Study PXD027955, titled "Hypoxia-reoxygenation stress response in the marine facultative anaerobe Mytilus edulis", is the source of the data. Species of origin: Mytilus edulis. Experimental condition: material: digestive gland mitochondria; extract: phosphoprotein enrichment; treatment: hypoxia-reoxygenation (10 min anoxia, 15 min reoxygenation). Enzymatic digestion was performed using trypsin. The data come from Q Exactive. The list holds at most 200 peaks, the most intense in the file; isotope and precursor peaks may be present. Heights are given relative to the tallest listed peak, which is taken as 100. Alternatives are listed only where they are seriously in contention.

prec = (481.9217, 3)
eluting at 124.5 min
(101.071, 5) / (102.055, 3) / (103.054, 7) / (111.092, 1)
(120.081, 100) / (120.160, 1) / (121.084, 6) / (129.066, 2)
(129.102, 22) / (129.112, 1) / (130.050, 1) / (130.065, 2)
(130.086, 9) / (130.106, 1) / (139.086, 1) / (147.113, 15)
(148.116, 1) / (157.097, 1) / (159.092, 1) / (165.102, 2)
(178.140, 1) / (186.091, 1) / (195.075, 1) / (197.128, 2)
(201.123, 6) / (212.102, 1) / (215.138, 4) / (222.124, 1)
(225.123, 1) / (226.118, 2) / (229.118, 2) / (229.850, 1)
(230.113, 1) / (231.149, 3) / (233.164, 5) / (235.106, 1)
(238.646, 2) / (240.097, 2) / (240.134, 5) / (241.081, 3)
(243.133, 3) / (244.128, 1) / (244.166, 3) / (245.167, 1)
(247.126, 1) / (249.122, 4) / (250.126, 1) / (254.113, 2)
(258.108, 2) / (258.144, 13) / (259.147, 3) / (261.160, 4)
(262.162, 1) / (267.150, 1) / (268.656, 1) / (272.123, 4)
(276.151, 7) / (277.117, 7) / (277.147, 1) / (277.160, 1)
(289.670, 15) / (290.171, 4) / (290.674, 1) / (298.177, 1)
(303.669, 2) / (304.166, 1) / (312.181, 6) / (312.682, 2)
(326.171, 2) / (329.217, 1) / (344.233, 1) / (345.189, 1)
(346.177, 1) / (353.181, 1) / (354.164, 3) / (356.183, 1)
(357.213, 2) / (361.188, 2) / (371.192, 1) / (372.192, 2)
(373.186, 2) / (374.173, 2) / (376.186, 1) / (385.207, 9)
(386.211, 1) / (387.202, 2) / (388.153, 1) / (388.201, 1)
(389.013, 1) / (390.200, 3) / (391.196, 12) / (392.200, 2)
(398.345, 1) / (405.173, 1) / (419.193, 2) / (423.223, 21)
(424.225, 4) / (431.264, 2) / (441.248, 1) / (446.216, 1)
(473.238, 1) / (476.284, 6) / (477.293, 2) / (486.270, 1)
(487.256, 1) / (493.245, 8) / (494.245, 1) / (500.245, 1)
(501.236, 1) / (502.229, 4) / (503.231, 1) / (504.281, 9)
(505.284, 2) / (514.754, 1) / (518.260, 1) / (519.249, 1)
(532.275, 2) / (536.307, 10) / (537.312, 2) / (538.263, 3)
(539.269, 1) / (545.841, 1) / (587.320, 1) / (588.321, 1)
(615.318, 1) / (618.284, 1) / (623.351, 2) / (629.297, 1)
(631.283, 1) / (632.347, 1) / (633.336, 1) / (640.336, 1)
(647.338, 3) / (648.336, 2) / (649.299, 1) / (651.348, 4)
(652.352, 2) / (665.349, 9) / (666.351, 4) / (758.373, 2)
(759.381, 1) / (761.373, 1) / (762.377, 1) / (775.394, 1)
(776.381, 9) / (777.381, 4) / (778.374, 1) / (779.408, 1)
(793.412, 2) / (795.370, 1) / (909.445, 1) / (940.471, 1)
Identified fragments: 147.113 [y1]; 276.151 [y2]; 423.223 [y3]; 536.307 [y4]; 268.656 [y4++]; 665.349 [y5]; 793.412 [y6]; 940.471 [y7]; 390.200 [y9+++]; 391.196 [b3]; 504.281 [b4]; 651.348 [b5]; 779.408 [b6]; 129.102 [y1-H2O]; 130.086 [y1-NH3]; 258.144 [y2-H2O]; 130.065 [y2-NH3++]; 647.338 [y5-H2O]; 775.394 [y6-H2O]; 776.381 [y6-NH3]; 640.336 [y10-NH3++]; 373.186 [b3-H2O]; 374.173 [b3-NH3]; 486.270 [b4-H2O]; 487.256 [b4-NH3]; 244.128 [b4-NH3++]; 633.336 [b5-H2O]; 446.216 [b7-NH3++]; 476.284 [a4]; 623.351 [a5]; 201.123 [internal DI-CO]; 215.138 [internal EI-CO]; 225.123 [internal EI-H2O]; 229.118 [internal DI]; 230.113 [internal QE-CO]; 233.164 [internal IF-CO]; 240.097 [internal QE-H2O]; 243.133 [internal EI]; 249.122 [internal FE-CO]; 258.108 [internal QE]; 261.160 [internal IF]; 277.117 [internal FE]; 353.181 [internal QEI-H2O]; 357.213 [internal KDI]; 371.192 [internal QEI]; 376.186 [internal DIF]; 405.173 [internal FQE]; 518.260 [internal IFQE]; 101.071 [immonium Q]; 102.055 [immonium E]; 120.081 [immonium F]; 121.084 [immonium F iso1]; 148.116 [y1 iso1]; 250.126 [internal FE-CO iso1]; 259.147 [y2-H2O iso1]; 262.162 [internal IF iso1]; 392.200 [b3 iso1]; 424.225 [y3 iso1]; 505.284 [b4 iso1]; 537.312 [y4 iso1]; 648.336 [y5-H2O iso1]; 652.352 [b5 iso1]; 666.351 [y5 iso1]; 777.381 [y6-NH3 iso1]
Likeliest peptide: FKDIFQEIFEK (confidence 99%)
Modified residues: none
Formula: C70H102N14O19
Monoisotopic mass: 1442.7446 Da
Precursor error: -0.9 ppm
Intensity explained: 71%
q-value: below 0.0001
Protein match: Isocitrate dehydrogenase [NADP] (MEDL_67662, A0A8S3VHW6)
Protein's organism: Mytilus edulis
Residues the ladder does not order: F1-K2